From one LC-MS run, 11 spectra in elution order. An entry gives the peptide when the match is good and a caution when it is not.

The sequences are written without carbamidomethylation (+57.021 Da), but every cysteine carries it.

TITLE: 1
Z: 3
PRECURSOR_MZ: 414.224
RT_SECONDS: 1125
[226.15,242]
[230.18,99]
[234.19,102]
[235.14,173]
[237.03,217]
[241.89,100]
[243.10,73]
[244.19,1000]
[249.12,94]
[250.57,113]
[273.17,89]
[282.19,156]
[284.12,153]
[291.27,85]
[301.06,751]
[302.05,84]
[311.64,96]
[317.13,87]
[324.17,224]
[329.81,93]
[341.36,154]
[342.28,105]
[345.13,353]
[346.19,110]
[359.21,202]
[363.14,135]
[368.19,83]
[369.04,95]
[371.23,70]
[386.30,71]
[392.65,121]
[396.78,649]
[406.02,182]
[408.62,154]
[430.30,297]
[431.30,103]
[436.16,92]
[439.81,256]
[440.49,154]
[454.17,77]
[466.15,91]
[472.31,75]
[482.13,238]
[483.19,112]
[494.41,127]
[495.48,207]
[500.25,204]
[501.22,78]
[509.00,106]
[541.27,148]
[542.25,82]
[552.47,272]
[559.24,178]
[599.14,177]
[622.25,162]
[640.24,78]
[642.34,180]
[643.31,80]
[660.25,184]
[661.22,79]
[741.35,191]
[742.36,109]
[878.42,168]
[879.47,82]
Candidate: HPQHVT(-h2o)EAALR (prob. 75%)
Identified fragments: b3-H2O 345.13, y4 430.30, y10++ 552.47, y8++ 439.81, b4 500.25, y3 359.21, y7 741.35, y6 642.34, y5 559.24, b2 235.14, y8 878.42, b3 363.14, b4++ 250.57, y7 13C 742.36, y4 13C 431.30, y8 13C 879.47, y6 13C 643.31, b4 13C 501.22, a4 472.31, y7++ 371.23

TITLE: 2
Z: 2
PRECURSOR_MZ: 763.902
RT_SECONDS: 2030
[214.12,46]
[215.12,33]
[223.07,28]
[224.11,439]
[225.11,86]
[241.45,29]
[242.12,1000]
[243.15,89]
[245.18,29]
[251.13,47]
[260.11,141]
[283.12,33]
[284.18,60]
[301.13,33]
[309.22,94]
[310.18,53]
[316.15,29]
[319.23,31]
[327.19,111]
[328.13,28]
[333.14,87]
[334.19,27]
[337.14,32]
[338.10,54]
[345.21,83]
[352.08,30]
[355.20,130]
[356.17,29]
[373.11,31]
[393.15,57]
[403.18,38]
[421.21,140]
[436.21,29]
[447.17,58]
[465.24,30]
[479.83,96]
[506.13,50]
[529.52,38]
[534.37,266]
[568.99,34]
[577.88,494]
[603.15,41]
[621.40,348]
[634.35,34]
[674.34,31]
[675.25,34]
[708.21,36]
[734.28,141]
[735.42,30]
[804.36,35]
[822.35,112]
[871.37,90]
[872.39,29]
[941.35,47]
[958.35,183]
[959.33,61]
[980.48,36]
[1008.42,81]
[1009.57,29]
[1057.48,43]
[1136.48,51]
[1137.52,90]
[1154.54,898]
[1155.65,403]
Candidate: GTTIPVSHISSNWK (prob. 99%)
Modifications: none; Protein's organism: Bacillus subtilis
Identified fragments: b3-H2O 242.12, y10 1154.54, y10++ 577.88, y10 13C 1155.65, y5 621.40, y4 534.37, y8 958.35, b3 260.11, y6 734.28, b4-H2O 355.20, y8++ 479.83, y10-NH3 1137.52, y7 871.37, y2 333.14, a4 345.21, y8 13C 959.33, y3 447.17, y10-H2O 1136.48, y8-NH3 941.35, y9 1057.48, y5-H2O 603.15, y11++ 634.35, b4 373.11, y7 13C 872.39, y2-NH3 316.15, y7++ 436.21

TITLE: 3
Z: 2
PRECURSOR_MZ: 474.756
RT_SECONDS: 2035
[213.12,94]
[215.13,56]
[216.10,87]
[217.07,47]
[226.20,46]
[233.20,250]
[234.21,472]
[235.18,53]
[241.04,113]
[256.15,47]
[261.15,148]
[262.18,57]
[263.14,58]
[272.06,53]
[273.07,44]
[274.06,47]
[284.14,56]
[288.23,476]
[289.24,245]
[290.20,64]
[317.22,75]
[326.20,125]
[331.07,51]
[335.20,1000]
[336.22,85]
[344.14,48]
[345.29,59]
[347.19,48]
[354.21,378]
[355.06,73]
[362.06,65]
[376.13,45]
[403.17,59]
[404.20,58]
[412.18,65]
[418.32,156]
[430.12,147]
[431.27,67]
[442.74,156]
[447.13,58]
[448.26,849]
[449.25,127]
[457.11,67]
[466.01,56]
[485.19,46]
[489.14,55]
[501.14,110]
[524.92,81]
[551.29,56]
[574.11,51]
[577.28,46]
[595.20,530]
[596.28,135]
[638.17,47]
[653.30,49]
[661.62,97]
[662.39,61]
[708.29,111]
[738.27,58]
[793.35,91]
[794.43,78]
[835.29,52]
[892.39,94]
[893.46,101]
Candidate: EE(-h2o)LFITSK (prob. 45%); alternatively E(-h2o)ELFITSK (prob. 45%)
The doubt is over which residue is modified.
Protein's organism: Bacillus subtilis
Identified fragments (first sequence): y3 335.20, y4 448.26, y5 595.20, y2 234.21, b3 354.21, y4 13C 449.25, a3 326.20, b2 241.04, y6 708.29, b4 501.14, a2 213.12, y3-H2O 317.22, b3 13C 355.06, y5-H2O 577.28

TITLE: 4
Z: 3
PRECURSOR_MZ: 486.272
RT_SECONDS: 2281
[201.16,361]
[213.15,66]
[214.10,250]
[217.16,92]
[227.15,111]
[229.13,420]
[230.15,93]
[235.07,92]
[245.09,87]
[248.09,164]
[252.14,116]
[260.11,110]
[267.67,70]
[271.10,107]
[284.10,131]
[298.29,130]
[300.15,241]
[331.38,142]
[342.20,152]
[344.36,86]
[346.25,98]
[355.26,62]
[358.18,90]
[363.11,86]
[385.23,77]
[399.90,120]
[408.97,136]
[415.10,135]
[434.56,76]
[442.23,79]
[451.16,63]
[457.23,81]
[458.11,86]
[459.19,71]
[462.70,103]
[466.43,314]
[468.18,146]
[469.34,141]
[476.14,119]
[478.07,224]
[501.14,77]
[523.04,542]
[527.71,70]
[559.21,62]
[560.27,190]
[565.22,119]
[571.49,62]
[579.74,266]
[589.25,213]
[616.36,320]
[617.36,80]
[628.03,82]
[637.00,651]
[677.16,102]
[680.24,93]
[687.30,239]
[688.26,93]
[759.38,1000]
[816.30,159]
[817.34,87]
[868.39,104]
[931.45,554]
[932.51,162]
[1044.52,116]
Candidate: not identified

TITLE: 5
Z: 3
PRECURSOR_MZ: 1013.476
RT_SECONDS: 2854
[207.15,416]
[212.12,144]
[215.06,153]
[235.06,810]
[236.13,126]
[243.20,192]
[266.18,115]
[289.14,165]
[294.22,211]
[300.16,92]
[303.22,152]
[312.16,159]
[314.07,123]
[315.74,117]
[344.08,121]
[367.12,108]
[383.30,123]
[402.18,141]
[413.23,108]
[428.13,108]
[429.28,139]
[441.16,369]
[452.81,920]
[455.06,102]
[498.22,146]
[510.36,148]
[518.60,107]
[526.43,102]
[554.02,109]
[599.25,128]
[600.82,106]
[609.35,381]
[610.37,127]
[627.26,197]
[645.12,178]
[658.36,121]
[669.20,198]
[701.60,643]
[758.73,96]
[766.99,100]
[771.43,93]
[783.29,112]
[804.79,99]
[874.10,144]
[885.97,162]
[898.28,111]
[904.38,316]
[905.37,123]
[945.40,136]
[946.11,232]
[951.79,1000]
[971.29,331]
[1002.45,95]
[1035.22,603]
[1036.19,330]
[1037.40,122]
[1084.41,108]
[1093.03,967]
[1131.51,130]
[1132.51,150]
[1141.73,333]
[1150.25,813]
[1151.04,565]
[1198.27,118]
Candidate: GEPTLELN(deam)DKGGYFDLAPTDLGENCRR (prob. 30%)
Identified fragments: y25+++ 951.79, y7++ 452.81, y20++ 1150.25, y12++ 701.60, y18++ 1035.22, y10++ or b6-H2O 609.35, y17++ 971.29, y7 904.38, b6 627.26, y4++ 303.22, y8++ 510.36, b5 498.22, y7 13C 905.37, b3-H2O 266.18, b4-H2O 367.12, y13++ 758.73

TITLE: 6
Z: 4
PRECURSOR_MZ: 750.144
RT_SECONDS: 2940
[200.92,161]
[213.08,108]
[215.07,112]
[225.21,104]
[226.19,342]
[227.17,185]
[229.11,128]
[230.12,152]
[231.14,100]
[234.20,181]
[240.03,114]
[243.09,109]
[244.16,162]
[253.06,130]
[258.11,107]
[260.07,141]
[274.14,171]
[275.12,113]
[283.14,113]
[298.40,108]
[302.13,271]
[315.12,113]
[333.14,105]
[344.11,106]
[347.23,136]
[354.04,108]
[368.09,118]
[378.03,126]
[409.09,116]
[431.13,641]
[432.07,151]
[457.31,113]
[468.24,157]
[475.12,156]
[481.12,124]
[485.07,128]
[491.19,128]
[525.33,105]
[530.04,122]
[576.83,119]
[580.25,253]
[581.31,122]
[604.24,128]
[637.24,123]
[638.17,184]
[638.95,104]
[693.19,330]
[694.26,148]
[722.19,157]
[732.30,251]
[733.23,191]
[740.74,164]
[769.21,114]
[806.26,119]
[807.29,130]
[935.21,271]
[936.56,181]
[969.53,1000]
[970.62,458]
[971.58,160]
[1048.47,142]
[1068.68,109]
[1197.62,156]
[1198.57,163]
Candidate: LVDHDIIEILETKHTVEQNMYQLSK isolated at M+1 (prob. 98%)
Modifications: none; Protein's organism: Bacillus subtilis
Identified fragments: b6 693.19, b8 935.21, b5 580.25, y5 638.17, b8++ 468.24, y4 475.12, b6 13C 694.26, b9 1048.47, y3 or b6++ 347.23, b7 806.26, y6 769.21, b2 213.08

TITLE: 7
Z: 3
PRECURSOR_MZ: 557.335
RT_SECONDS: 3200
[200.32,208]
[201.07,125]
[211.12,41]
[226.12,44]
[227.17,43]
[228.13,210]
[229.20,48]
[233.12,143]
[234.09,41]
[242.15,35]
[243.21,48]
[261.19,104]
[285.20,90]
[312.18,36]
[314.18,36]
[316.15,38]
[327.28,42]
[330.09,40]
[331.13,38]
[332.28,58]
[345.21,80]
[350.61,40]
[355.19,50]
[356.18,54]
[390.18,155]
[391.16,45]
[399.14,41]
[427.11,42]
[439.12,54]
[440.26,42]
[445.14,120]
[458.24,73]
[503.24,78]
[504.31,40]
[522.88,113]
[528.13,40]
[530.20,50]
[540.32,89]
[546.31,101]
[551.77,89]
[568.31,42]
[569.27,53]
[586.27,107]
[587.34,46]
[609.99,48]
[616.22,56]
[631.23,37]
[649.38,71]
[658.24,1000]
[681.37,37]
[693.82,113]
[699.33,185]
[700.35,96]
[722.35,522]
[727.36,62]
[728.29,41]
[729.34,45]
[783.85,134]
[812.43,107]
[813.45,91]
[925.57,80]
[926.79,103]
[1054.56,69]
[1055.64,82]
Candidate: NLGAPYELLLQIK(but)K (prob. 85%)
Modifications: butyrylation on K13; Protein's organism: Bacillus subtilis
Identified fragments: y10++ 658.24, y12++ 722.35, b2 228.13, y5 699.33, y11++ 693.82, y4 586.27, y6 812.43, y5 13C 700.35, b3 285.20, y7 925.57, y2 345.21, y3 458.24, y8 1054.56, b6 616.22, b4 356.18, y4-NH3 569.27, y4 13C 587.34, y4-H2O 568.31, b2-NH3 211.12, y5-H2O 681.37

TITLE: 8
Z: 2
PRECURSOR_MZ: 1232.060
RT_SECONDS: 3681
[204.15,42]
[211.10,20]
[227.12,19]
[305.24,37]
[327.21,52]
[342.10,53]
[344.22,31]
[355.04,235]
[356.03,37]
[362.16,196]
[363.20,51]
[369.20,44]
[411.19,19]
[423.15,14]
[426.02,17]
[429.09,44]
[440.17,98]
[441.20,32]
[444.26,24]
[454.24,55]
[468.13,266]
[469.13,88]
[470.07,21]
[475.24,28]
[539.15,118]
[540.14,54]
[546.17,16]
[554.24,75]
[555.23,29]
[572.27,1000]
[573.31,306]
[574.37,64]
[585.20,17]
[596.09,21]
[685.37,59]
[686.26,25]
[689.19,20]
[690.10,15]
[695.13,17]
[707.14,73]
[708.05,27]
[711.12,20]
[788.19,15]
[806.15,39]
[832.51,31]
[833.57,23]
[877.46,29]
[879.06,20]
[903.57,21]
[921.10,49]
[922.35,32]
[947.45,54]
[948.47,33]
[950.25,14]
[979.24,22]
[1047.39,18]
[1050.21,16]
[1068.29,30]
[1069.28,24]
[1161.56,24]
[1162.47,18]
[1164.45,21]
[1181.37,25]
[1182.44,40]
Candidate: CN(-nh3)PLAGDPEDSYDVDFIPIGTGK (prob. 70%)
Identified fragments: y6 572.27, y6 13C 573.31, b4 468.13, b3 355.04, y4 362.16, b5 539.15, a4 440.17, b4 13C 469.13, y6-H2O 554.24, y7 685.37, b5 13C 540.14, y9 947.45, y4 13C 363.20, y2 204.15, y3 305.24, b3 13C 356.03, y9 13C 948.47, y4-H2O 344.22, y8 832.51, y5 475.24, y7 13C 686.26, y11 1161.56, b6 596.09, b7 711.12, y11 13C 1162.47

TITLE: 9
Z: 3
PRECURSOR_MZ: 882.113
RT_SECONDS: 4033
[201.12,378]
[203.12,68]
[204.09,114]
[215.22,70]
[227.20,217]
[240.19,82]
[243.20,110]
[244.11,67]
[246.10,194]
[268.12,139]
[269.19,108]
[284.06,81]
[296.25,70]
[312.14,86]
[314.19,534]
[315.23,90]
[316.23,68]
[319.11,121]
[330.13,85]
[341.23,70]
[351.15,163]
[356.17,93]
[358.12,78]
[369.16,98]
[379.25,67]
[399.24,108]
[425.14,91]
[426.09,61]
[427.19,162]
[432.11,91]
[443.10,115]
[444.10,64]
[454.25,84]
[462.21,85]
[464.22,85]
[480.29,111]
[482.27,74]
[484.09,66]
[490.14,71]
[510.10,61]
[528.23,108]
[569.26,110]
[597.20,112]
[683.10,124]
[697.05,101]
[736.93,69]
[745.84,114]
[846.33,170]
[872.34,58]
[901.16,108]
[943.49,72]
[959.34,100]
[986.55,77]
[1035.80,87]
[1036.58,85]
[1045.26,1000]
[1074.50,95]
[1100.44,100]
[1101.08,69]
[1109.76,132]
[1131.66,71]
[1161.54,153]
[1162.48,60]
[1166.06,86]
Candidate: SIIIEPGITLN(deam)EMASDIYNHIDGK (prob. 85%)
Modifications: deamidation on N11; Protein's organism: Bacillus subtilis
Identified fragments: y19++ 1045.26, b3 314.19, b2 201.12, y7 846.33, b4 427.19, y10 1161.54, y20++ 1109.76, y3 319.11, y2 204.09, y8++ 480.29, y5 569.26, a4 399.24, y20-H2O++ 1100.44, y9 1074.50, y4 432.11, y21++ 1166.06, b3-H2O 296.25, y10 13C 1162.48

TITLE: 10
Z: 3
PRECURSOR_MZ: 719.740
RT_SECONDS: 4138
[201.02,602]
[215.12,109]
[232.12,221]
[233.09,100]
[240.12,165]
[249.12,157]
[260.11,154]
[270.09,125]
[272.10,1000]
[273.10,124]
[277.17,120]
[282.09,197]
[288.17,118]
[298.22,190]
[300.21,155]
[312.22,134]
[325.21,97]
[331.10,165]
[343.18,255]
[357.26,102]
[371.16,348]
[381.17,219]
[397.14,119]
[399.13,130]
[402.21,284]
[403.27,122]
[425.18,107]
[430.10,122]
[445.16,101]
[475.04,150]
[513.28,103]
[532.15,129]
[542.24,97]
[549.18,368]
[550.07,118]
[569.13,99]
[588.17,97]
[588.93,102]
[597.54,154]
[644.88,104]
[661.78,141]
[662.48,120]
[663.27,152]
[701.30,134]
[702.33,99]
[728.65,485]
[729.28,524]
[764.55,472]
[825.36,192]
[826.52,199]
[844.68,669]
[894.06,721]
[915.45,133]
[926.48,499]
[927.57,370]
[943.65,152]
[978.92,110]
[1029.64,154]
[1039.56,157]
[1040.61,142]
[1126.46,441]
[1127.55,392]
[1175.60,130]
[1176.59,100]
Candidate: no peptide assigned

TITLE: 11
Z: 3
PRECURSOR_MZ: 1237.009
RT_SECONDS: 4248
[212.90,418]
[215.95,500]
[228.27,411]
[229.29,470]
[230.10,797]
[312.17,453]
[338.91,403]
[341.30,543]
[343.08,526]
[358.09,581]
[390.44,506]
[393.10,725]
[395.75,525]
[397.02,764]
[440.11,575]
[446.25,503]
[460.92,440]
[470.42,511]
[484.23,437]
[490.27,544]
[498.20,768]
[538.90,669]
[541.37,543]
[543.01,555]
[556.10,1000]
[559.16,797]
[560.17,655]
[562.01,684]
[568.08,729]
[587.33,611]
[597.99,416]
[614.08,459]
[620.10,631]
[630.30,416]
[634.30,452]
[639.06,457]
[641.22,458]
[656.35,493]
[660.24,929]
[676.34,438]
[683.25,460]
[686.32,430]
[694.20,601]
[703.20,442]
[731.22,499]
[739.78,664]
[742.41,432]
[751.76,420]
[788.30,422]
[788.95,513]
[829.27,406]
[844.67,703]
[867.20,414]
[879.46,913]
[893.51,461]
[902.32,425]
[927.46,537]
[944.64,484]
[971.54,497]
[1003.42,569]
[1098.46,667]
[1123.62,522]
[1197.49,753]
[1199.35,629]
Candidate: TLKLNIPVISAGMDTVTESAMAIAMARQGGLGIIHK isolated at M+1 (prob. 30%)
Identified fragments: b8 879.46

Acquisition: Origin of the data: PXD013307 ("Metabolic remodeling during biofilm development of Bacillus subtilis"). In terms of species, the sample is from Bacillus subtilis subsp. subtilis NCIB 3610 = ATCC 6051 = DSM 10. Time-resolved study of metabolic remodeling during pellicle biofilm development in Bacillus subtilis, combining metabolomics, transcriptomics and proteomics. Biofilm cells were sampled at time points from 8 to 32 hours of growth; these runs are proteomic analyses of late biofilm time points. Sample details: strain: NCIB 3610; material: pellicle biofilm cells; time: 28 h. Digest: trypsin. Fragmentation was carried out by HCD. The fragment scans are low resolution (about ±0.5 m/z).